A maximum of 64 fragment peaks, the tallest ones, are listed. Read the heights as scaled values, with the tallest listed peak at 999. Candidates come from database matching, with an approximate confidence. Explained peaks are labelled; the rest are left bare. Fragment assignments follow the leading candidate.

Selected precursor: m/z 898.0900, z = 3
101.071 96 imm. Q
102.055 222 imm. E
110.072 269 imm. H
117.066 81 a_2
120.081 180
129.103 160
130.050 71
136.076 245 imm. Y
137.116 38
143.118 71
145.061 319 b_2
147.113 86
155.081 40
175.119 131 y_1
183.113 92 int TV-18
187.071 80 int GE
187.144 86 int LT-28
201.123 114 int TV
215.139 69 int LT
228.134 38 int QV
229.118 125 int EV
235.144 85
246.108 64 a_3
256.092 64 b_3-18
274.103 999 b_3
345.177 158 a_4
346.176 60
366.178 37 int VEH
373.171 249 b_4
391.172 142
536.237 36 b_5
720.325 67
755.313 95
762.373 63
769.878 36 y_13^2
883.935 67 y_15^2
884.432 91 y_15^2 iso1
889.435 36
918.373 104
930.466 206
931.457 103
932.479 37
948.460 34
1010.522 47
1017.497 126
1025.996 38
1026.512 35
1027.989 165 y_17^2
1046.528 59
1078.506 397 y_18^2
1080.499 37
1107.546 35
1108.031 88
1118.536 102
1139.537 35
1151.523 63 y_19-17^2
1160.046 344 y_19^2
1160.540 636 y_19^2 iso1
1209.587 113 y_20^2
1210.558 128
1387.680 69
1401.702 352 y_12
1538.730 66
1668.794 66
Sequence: SGEVYTC(+57.02)QVEHPSVMSPLTVEWR picked at isotope +1
ID confidence: fairly confident
Elemental formula: C117H179N31O38S2
Bonds covered: 9 of 22
Measured neutral mass: 2691.248 Da (M+1 peak)
Residues whose order the peaks leave open: S1-G2, C7-Q8, V9-E10, P12-W22

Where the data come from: Taxonomy: Homo sapiens. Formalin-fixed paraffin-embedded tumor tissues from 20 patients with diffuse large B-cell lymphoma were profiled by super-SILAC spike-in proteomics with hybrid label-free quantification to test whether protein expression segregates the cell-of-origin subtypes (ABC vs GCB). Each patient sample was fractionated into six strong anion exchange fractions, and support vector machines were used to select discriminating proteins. Recorded for this sample: material: formalin-fixed paraffin-embedded tumor tissue; clinical group: diffuse large B-cell lymphoma; mixed: patient tumor and super-SILAC cell line standard; extract: tryptic peptides, strong anion exchange fractionation. Tandem mass spectra were obtained by HCD.